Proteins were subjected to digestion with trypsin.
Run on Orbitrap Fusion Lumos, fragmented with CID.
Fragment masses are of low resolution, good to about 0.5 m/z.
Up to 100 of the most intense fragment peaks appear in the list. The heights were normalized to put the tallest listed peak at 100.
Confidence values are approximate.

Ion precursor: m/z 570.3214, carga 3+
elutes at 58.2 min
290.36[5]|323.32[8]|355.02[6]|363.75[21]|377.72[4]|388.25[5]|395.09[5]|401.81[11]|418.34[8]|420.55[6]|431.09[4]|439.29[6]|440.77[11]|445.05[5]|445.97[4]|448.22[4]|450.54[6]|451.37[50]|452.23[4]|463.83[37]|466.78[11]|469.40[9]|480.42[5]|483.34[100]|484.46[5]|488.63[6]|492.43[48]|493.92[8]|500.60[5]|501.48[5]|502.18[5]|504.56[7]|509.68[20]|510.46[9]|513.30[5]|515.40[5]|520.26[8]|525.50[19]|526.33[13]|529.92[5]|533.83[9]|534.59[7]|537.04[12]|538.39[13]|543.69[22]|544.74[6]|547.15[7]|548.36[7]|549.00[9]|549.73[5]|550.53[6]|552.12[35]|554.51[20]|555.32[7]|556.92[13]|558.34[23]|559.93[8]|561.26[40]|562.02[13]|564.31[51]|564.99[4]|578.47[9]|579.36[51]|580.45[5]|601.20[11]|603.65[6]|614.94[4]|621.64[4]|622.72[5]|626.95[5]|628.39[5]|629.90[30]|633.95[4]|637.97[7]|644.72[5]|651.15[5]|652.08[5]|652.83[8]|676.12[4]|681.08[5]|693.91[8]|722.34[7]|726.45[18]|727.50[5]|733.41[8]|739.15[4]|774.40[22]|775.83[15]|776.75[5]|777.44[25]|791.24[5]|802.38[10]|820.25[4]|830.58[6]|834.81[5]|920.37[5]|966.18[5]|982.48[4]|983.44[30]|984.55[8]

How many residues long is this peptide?
The peptide has 10 residues.

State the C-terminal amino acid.
That is lysine (K).

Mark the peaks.
451.37 (y1 +K[TMTpro]) | 579.36 (y2 +Q) | 726.45 (y3 +F) | 363.75 (y3^2+) | 559.93 (y7^2+) | 733.41 (b5) | 983.44 (b7 +SY) | 492.43 (b7^2+) | 561.26 (y2-H2O) | 802.38 (b6-H2O) | 401.81 (b6-H2O^2+) | 483.34 (b7-H2O^2+) | 556.92 (b8-H2O^2+) | 629.90 (b9^2+ or y9-H2O^2+) | 564.31 (prec-H2O^3+) | 452.23 (y1 iso1) | 580.45 (y2 iso1) | 727.50 (y3 iso1) | 984.55 (b7 iso1)

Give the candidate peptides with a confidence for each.
  [TMTpro]-QASAASYFQK[TMTpro] | 0.98

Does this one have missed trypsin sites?
None.

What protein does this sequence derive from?
WD repeat and HMG-box DNA-binding protein 1 (WDHD1, O75717), residues 972 to 981.